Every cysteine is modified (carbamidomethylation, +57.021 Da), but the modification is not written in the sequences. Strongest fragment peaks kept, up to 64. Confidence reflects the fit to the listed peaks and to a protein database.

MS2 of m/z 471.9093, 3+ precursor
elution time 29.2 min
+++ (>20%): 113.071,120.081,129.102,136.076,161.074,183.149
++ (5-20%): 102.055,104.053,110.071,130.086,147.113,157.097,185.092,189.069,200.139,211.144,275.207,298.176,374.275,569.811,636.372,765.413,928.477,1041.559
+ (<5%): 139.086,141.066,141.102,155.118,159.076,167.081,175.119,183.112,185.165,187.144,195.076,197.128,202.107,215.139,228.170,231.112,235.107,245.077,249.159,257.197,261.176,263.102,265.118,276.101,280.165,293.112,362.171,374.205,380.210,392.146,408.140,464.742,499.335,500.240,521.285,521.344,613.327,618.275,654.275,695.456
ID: GMSPLYEDFVKK, probability 99%
PTMs: none
Elemental formula: C65H100N14O19S
Theoretical neutral mass: 1412.7010 Da
Backbone bonds with an ion: 10 of 11
Observed mass: 1412.706 Da
Fragment matches:
immonium E	102.055
immonium M	104.053
immonium F	120.081
y1-H2O	129.102
y1-NH3	130.086
immonium Y	136.076
y1	147.113
int(SP-CO)	157.097
a2	161.074
int(SP-H2O)	167.081
int(PL-CO)	183.149
int(SP)	185.092
b2	189.069
int(PL)	211.144
int(VK)	228.170
int(DF-CO)	235.107
int(ED)	245.077
y2-H2O	257.197
y4 2+	261.176
int(DF)	263.102
int(YE-CO)	265.118
y2	275.207
b3	276.101
int(SPL-H2O)	280.165
int(YE)	293.112
int(SPL)	298.176
int(DFV)	362.171
y6-H2O 2+	374.205
y3	374.275
y9 3+	380.210
int(EDF)	392.146
int(YED)	408.140
y7 2+	464.742
y8 2+	521.285
y4	521.344
y9 2+	569.811
y10 2+	613.327
int(PLYED)	618.275
y5	636.372
y6	765.413
y7	928.477
y8	1041.559

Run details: Source species: Roseburia intestinalis L1-82. Sample conditions: strain: L1-82; genome: PRJNA30005; medium: YCFA with 0.5% glucose; time: mid-exponential phase. The proteins had been digested by trypsin. Data were collected with HCD fragmentation on Q Exactive.